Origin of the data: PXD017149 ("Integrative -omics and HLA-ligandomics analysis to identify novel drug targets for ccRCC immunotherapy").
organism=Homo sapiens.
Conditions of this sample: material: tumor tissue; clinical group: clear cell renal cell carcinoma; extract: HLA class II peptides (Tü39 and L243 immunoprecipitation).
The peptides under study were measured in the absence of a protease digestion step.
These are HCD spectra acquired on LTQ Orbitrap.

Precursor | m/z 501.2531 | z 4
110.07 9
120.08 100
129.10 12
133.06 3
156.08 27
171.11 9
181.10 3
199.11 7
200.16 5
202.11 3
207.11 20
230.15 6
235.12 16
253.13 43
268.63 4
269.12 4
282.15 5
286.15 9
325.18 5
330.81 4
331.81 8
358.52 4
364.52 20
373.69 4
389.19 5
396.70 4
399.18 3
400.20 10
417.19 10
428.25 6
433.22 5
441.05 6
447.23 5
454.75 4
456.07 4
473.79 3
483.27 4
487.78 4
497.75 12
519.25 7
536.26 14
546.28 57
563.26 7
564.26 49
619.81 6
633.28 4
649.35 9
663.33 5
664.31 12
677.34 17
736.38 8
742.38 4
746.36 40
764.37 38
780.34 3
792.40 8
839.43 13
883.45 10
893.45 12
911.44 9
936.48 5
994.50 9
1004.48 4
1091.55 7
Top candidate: ERMFLSFPTTKTYFPH (near certain)
Elemental formula: C95H136N22O24S; Share of listed intensity explained: 81%; Backbone bonds with an ion: 14 of 15; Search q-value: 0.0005; Observed mass: 2000.983 Da
Identified fragments: 110.07: H immonium; 120.08: F immonium; 156.08: y1; 171.11: internal PT-CO; 181.10: internal PT-H2O; 199.11: internal PT; 230.15: internal TK; 235.12: y2-H2O; 253.13: y2; 269.12: b2-NH3; 286.15: b2; 364.52: y9 3+; 373.69: b6-H2O 2+; 389.19: a3; 396.70: y6 2+; 399.18: b3-H2O; 400.20: y3; 417.19: b3; 428.25: internal PTTK; 447.23: y7 2+; 497.75: y8 2+; 536.26: a4; 546.28: y9 2+; 563.26: y4; 564.26: b4; 619.81: y10 2+; 649.35: a5; 663.33: y11 2+; 664.31: y5; 677.34: b5; 736.38: a6; 746.36: b6-H2O; 764.37: b6; 792.40: y6; 883.45: a7; 893.45: y7; 911.44: b7; 994.50: y8; 1091.55: y9